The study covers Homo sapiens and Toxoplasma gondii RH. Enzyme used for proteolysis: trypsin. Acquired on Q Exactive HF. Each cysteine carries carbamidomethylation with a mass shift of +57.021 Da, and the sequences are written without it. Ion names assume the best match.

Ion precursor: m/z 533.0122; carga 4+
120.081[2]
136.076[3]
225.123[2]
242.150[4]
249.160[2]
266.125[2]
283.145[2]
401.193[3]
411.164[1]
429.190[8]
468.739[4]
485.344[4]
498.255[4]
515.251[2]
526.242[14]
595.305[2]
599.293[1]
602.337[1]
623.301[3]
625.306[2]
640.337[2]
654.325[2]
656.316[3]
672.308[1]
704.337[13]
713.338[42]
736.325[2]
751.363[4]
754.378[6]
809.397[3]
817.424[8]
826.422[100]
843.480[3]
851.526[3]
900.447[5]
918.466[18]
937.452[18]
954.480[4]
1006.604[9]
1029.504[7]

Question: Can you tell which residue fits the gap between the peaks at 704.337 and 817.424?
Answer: That is a gap of 113.087, so it matches leucine or isoleucine (L/I) (residue mass 113.084).

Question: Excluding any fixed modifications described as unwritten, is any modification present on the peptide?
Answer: The answer is no.

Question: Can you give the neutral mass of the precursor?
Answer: 2128.020 Da, obtained as 4 × (m/z − 1.00728).

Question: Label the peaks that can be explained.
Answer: 120.081 is Imm-F, 136.076 is Imm-Y, 266.125 is b3, 401.193 is a4, 411.164 is internal GSHE, 429.190 is b4, 515.251 is y9-NH3(2+), 526.242 is b5, 623.301 is b6, 704.337 is y6, 713.338 is b13(2+), 751.363 is b7, 817.424 is y7, 900.447 is y8-H2O, 918.466 is y8, 1029.504 is y18(2+)

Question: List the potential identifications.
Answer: AHGYPPQNAFQTLGSHEFK
Conf.: very strong

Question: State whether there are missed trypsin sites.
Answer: Zero.

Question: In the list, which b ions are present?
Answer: b3, b4, b5, b6, b7 and b13.

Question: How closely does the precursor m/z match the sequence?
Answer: The m/z should be 533.0104 in theory, so the error is +3.3 ppm.

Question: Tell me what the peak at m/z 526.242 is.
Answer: Ion: b5. m/z: 526.242. Corresponds to the first 5 residues (AHGYP), charge 1+.